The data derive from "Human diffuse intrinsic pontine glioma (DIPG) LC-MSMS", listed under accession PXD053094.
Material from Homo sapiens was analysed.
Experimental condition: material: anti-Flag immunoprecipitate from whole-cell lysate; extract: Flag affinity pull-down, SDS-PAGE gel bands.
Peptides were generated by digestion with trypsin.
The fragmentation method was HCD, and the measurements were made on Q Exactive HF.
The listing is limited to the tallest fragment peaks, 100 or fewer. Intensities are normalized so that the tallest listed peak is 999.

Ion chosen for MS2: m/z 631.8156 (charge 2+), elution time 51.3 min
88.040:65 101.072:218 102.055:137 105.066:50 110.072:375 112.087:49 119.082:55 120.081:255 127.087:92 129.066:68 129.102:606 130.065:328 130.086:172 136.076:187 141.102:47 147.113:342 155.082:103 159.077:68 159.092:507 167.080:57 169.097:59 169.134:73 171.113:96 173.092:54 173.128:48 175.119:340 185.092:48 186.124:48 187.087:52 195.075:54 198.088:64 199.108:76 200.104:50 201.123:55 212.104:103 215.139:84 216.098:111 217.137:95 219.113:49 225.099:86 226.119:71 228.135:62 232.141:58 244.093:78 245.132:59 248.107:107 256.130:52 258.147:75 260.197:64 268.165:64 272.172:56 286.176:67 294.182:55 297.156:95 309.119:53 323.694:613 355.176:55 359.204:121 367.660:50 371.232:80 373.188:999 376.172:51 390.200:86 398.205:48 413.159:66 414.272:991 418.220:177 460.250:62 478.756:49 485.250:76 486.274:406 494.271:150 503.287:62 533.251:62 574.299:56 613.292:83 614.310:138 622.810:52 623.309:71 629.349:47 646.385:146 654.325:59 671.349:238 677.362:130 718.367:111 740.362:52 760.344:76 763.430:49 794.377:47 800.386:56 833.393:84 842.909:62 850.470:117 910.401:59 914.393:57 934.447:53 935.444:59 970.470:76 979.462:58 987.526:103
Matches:
  TC(pam)HSFIINEK (0.99)
Elemental formula: C55H87N15O17S
Monoisotopic mass: 1261.6125 Da
Precursor mass error: +3.3 ppm
Share of listed intensity explained: 23%
Backbone bonds with an ion: 6 of 9
Annotated peaks: Imm-E (102.055), Imm-H (110.072), Imm-F (120.081), y1-H2O (129.102), y1-NH3 (130.086), y1 (147.113), a2 (248.107), y2-H2O (258.147), y3 (390.200), b3 (413.159), y8^2 (494.271), y4 (503.287), precursor-H2O^2 (622.810), precursor-NH3^2 (623.309), b6 (760.344), y6 (763.430), y7 (850.470), y8 (987.526)